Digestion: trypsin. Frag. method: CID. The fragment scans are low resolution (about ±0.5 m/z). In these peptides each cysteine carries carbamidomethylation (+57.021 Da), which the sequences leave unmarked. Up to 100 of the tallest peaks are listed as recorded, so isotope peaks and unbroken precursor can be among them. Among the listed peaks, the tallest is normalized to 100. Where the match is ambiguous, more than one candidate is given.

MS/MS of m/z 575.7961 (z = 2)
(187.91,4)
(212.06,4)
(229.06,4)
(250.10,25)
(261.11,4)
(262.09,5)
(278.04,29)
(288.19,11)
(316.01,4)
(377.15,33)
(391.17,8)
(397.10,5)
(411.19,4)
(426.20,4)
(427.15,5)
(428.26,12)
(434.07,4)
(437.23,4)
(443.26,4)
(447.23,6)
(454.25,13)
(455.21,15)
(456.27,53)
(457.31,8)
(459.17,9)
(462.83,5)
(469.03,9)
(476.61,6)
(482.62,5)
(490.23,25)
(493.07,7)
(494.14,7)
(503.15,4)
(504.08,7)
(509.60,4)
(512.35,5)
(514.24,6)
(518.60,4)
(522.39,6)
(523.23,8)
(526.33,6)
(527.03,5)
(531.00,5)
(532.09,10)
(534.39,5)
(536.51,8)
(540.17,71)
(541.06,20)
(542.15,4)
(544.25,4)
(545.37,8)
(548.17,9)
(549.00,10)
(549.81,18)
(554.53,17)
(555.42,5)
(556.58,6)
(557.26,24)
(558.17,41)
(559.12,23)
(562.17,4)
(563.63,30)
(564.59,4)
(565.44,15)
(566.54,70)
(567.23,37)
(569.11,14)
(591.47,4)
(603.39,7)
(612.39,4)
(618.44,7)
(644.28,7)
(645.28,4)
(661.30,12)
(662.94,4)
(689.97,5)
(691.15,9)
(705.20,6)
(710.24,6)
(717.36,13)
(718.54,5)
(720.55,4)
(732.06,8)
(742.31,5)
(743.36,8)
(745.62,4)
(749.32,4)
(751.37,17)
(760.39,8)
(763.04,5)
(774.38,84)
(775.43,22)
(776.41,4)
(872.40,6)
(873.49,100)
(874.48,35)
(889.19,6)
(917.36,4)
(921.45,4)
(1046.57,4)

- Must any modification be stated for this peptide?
  No.

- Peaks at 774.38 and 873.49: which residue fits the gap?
  With a residue mass of 99.07, valine (V) matches the gap of 99.11.

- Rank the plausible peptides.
  NYVGNIVESR, probability 99%

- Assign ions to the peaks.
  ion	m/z
y2+	262.09
y3+	391.17
y4+	490.23
y5+	603.39
y6+	717.36
y7+	774.38
y8+	873.49
b2+	278.04
b3+	377.15
b5+	548.17
b6+	661.30
b7+	760.39
y8-H2O++	428.26
b2-NH3+	261.11
b6-NH3+	644.28
b7-H2O+	742.31
b7-NH3+	743.36
b8-NH3+	872.40
a2+	250.10
precursor-H2O++	566.54
y6+ M+1	718.54
y7+ M+1	775.43
y8+ M+1	874.48

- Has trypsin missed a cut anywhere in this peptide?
  None were missed.

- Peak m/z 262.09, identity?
  mz=262.09; ion=y2+; description=the last 2 residues (SR), charge 1+

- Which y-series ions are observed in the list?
  y2, y3, y4, y5, y6, y7 and y8.

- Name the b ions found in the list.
  b2, b3, b5, b6 and b7.